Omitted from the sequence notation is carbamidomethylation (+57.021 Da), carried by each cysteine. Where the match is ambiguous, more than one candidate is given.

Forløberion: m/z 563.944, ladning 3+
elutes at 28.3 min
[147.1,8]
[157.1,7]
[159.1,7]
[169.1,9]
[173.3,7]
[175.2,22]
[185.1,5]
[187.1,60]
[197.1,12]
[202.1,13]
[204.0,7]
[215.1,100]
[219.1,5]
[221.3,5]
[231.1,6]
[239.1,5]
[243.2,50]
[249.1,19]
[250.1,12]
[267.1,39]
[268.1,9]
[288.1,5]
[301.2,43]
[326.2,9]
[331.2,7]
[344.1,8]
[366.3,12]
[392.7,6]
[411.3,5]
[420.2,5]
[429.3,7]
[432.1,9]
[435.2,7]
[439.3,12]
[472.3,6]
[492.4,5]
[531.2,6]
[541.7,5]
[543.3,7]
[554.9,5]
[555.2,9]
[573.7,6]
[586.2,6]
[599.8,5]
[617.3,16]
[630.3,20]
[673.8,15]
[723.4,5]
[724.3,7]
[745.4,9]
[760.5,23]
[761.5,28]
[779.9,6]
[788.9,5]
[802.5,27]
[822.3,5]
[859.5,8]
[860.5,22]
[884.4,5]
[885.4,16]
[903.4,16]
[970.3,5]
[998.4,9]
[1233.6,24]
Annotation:
147.1 y1+
187.1 y2-NH3+
204.0 y2+
215.1 a2+
243.2 b2+
301.2 y3+
326.2 b3-H2O+
344.1 b3+
392.7 y8-H2O++
411.3 y4-H2O+
429.3 y4+
439.3 b4-H2O+
543.3 y5+
617.3 y12++
630.3 y6+
673.8 y13++
745.4 y7+
779.9 y15-H2O++
788.9 y15++
802.5 y8+
903.4 y9+
1233.6 y12+
Possible peptides: {"LETISNETGDSNKPGK": "almost certain, 99%"}
Chemical formula: C69H116N20O29
Theoretical neutral mass: 1688.8217 Da
Explained intensity: 53%
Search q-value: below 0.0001
Protein match: t-SNARE coiled-coil homology domain-containing protein (AB1Y20_005592, A0AB34J6P4)
Location: 8-23
Protein's organism: Prymnesium parvum
Stretches of unproven order: S5-E7

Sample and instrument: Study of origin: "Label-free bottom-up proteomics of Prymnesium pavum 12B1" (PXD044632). The sample under study is from Prymnesium parvum. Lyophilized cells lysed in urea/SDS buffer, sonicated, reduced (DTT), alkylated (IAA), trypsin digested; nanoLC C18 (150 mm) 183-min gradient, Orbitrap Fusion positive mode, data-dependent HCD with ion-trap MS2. Recorded for this sample: strain: 12B1; material: lyophilized cell pellet; extract: tryptic peptides (urea/SDS lysate). Proteolytic enzyme: trypsin. MS/MS on Orbitrap Fusion, fragmentation by HCD. Fragment tolerance: 0.5 m/z.